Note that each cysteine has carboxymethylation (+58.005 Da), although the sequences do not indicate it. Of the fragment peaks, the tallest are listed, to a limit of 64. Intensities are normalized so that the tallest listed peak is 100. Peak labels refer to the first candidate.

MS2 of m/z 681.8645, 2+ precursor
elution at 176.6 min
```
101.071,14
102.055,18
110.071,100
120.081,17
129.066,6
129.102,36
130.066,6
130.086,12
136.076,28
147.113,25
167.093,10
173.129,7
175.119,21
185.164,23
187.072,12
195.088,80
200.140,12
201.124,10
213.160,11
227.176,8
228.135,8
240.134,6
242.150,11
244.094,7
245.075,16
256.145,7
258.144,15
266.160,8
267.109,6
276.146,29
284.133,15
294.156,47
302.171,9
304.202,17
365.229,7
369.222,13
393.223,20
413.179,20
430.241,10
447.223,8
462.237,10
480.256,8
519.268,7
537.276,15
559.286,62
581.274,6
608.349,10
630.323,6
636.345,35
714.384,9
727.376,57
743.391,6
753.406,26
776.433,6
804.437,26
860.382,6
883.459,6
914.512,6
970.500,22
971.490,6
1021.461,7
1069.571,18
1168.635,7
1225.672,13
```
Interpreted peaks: imm(E) at 102.055, imm(H) at 110.071, y1-H2O at 129.102, y1-NH3 at 130.086, y1 at 147.113, a2 at 167.093, b2 at 195.088, y2-H2O at 258.144, a3 at 266.160, b3-H2O at 276.146, b3 at 294.156, a4 at 365.229, b4 at 393.223, internal PWE at 413.179, y3 at 462.237, b5 at 480.256, b6-H2O at 519.268, b6 at 537.276, y4 at 559.286, internal PAPWE at 581.274, a7 at 608.349, y5 at 630.323, b7 at 636.345, y6 at 727.376, b9 at 804.437, y8 at 883.459, y9 at 970.500, y10 at 1069.571, y11 at 1168.635
ID: HGVVSGVPAPWEK
Probability: 99%
Elemental formula: C63H95N17O17 | Theoretical neutral mass: 1361.7092 Da | Error: +3.9 ppm

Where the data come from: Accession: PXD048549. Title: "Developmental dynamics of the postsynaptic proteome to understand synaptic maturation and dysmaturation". Species listed for the study: Callithrix jacchus and Mus musculus. Cleaved with trypsin. MS/MS on Q Exactive HF-X, fragmentation by HCD.